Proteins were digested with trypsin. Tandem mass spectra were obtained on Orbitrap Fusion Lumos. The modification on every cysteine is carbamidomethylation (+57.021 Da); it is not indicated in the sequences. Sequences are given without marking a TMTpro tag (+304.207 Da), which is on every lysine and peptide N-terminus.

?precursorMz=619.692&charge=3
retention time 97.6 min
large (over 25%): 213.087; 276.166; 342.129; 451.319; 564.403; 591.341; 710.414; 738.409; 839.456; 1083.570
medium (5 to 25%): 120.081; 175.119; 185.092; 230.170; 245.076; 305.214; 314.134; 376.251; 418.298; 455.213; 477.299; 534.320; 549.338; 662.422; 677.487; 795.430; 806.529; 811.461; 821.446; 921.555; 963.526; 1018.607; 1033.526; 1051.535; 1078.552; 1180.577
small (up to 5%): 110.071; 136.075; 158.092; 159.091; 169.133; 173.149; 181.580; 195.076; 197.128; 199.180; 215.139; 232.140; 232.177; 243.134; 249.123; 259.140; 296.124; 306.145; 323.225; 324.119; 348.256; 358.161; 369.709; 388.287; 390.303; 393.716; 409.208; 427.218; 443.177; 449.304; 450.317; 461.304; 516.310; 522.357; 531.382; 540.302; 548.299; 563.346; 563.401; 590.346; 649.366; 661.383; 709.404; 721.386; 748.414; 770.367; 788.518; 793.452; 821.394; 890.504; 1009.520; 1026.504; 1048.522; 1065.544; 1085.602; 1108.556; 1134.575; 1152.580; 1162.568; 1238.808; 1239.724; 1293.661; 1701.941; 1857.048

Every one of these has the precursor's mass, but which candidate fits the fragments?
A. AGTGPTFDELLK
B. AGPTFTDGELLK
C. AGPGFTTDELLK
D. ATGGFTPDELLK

D, peptide ATGGFTPDELLK.

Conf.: 99%
Fragment matches:
- immonium F, 120.081
- PD-CO internal, 185.092
- PD internal, 213.087
- EL-CO internal, 215.139
- EL internal, 243.134
- DE internal, 245.076
- FT internal, 249.123
- TPD-H2O internal, 296.124
- whole tag, 305.214
- GFT internal, 306.145
- TPD internal, 314.134
- PDE-H2O internal, 324.119
- PDE internal, 342.129
- a1, 348.256
- DEL internal, 358.161
- b1, 376.251
- TPDE internal, 443.177
- a2, 449.304
- y1, 451.319
- PDEL internal, 455.213
- b2, 477.299
- b3-H2O, 516.310
- b3, 534.320
- a4, 563.346
- y2, 564.403
- b4, 591.341
- y3, 677.487
- a5, 710.414
- b5, 738.409
- y4-H2O, 788.518
- y4, 806.529
- a6, 811.461
- b6-H2O, 821.446
- b6, 839.456
- y5, 921.555
- y6, 1018.607
- b8-H2O, 1033.526
- b8, 1051.535
- a9, 1152.580
- b9-H2O, 1162.568
- b9, 1180.577
- b10, 1293.661
- parent, 1857.048